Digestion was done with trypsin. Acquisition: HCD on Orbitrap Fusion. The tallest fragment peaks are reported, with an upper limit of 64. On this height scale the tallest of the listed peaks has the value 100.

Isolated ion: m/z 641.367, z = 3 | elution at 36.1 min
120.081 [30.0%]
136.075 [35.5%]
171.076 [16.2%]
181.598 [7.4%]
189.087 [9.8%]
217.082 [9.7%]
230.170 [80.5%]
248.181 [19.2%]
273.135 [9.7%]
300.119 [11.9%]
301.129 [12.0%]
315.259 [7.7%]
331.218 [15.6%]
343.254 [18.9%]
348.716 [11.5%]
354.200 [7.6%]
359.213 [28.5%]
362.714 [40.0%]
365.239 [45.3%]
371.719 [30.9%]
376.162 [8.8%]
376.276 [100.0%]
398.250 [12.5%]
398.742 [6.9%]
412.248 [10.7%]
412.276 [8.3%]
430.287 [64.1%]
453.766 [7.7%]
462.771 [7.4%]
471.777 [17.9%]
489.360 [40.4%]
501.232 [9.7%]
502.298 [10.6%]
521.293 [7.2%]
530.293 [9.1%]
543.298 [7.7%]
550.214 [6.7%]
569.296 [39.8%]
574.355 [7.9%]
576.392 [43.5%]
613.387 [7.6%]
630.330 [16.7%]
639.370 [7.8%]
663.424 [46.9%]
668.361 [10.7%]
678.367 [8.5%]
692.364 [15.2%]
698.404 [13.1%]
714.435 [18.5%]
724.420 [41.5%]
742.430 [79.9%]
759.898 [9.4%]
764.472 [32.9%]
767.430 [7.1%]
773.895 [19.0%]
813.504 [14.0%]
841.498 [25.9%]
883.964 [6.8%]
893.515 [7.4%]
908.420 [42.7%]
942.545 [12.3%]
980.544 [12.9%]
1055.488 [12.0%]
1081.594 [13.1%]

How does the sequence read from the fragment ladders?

A neutral mass of 1921.079 Da follows from the precursor at m/z 641.367 with charge 3+.

y ladder (C-terminus first), start = water + proton (19.018):
y1 376.276: +357.258 = K(+229.16)
y2 489.360: +113.084 = L/I
y3 576.392: +87.032 = S
y4 663.424: +87.032 = S
y5 764.472: +101.048 = T
y6 893.515: +129.043 = E
y7 980.544: +87.029 = S
y8 1081.594: +101.050 = T
Beyond the last y ion, up to the whole peptide (MH+): 840.49 = residues not identified by this step

From a start of one proton (1.007), the b ions read from the N-terminal end:
b1 343.254: +342.247 = L/I with the terminal +229.16
b2 430.287: +87.033 = S
b? 742.430: +312.143 = residues not identified by this step
b? 841.498: +99.068 = V
b? 942.545: +101.047 = T

So far the sequence reads [TMT6plex]-LS(312.143 Da)VTSETSSLK[TMT6plex], with masses in place of the unread parts. L is written for L/I.

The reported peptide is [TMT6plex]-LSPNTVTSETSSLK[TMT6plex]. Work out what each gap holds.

312.143 Da is PNT, whose residues add up to 312.143.
Whole peptide: calculated 1921.077 Da, measured 1921.079.

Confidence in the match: near certain
Marked peaks: 376.276 y1+; 230.170 tag ion; 742.430 b5+; 430.287 b2+; 663.424 y4+; 576.392 y3+; 724.420 b5-H2O+; 489.360 y2+; 764.472 y5+; 841.498 b6+; 343.254 b1+; 714.435 a5+; 171.076 internal TS-H2O; 813.504 a6+; 1081.594 y8+; 980.544 y7+; 942.545 b7+; 189.087 internal TS; 217.082 internal SE; 412.276 b2-H2O+; 315.259 a1+; 893.515 y6+